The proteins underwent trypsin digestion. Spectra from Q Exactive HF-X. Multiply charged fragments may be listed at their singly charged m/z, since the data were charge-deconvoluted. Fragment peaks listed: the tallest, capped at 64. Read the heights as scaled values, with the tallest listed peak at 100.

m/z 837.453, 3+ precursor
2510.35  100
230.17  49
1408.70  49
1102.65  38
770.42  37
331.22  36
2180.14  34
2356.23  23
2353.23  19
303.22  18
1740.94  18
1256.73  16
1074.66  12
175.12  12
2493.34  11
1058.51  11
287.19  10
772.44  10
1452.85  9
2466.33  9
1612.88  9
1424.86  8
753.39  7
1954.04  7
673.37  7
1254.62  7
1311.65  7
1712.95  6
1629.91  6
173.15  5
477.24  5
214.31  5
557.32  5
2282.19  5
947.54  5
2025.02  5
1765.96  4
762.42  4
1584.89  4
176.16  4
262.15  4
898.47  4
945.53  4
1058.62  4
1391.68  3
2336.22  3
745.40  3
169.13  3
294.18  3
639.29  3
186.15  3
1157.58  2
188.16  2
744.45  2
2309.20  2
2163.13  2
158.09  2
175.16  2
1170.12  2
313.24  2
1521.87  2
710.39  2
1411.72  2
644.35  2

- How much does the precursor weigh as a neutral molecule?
  With 1.00728 as the proton mass, (m/z − 1.00728) × 3 = 2509.337 Da.

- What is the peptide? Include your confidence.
  (tmt)-TPESTK(tmt)PGPVC(cam)QPPVSQSR - 99%

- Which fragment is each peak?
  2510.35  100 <prec>
230.17  49 <cleaved tag>
1408.70  49 <y13>
1102.65  38 <b6>
770.42  37 <y7>
331.22  36 <b1>
2180.14  34 <y18>
2356.23  23 <none>
2353.23  19 <none>
303.22  18 <a1>
1740.94  18 <b12>
1256.73  16 <b8>
1074.66  12 <a6>
175.12  12 <y1>
2493.34  11 <none>
1058.51  11 <y9>
287.19  10 <none>
772.44  10 <int. PESTK(tmt)>
1452.85  9 <b10>
2466.33  9 <none>
1612.88  9 <b11>
1424.86  8 <a10>
753.39  7 <y7-17>
1954.04  7 <y16>
673.37  7 <y6>
1254.62  7 <y11>
1311.65  7 <y12>
1712.95  6 <a12>
1629.91  6 <none>
173.15  5 <none>
477.24  5 <y4>
214.31  5 <none>
557.32  5 <b3>
2282.19  5 <none>
947.54  5 <none>
2025.02  5 <none>
1765.96  4 <y14>
762.42  4 <none>
1584.89  4 <a11>
176.16  4 <none>
262.15  4 <y2>
898.47  4 <y8>
945.53  4 <none>
1058.62  4 <none>
1391.68  3 <y13-17>
2336.22  3 <none>
745.40  3 <b5>
169.13  3 <none>
294.18  3 <int. PPV>
639.29  3 <int. PGPVC(cam)Q>
186.15  3 <none>
1157.58  2 <y10>
188.16  2 <none>
744.45  2 <none>
2309.20  2 <none>
2163.13  2 <none>
158.09  2 <y1-17>
175.16  2 <none>
1170.12  2 <none>
313.24  2 <none>
1521.87  2 <none>
710.39  2 <none>
1411.72  2 <none>
644.35  2 <b4>

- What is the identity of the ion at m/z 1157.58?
  m/z 1157.58 represents y10, namely the last 10 residues (VCQPPVSQSR), charge 1+.